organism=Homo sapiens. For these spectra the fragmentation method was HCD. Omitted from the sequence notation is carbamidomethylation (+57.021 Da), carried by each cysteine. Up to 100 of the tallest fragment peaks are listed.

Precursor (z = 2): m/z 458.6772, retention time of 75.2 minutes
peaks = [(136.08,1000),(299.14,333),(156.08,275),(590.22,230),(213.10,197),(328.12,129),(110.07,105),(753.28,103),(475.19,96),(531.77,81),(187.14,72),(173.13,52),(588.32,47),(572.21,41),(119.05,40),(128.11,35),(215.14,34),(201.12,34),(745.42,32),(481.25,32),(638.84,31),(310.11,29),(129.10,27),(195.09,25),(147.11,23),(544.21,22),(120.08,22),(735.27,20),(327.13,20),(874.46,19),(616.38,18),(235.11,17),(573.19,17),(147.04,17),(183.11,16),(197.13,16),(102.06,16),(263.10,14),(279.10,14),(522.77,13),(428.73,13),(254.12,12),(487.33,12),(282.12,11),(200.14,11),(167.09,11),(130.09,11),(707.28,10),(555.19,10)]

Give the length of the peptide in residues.
Its length is 7 residues.

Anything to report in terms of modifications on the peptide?
No modifications to list.

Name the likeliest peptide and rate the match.
YYDFDGH
Confidence: 0.99

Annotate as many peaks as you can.
| m/z | ion |
|---|---|
| 110.07 | imm H |
| 120.08 | imm F |
| 136.08 | imm Y |
| 156.08 | y(1) |
| 195.09 | y(2)-H2O |
| 213.10 | y(2) |
| 235.11 | int DF-CO |
| 263.10 | int DF |
| 279.10 | int YD |
| 299.14 | a(2) |
| 310.11 | y(3)-H2O |
| 327.13 | b(2) |
| 328.12 | y(3) |
| 475.19 | y(4) |
| 572.21 | y(5)-H2O |
| 590.22 | y(5) |
| 735.27 | y(6)-H2O |
| 753.28 | y(6) |

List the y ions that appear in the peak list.
y1, y2, y3, y4, y5 and y6.

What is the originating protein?
Mucin-2 (MUC2, Q02817), residues 875 to 881.

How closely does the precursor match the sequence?
That is an error of -0.1 ppm, since the calculated m/z is 458.6772.

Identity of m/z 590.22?
Ion: y(5). m/z: 590.22. Corresponds to the last 5 residues (DFDGH), charge 1+.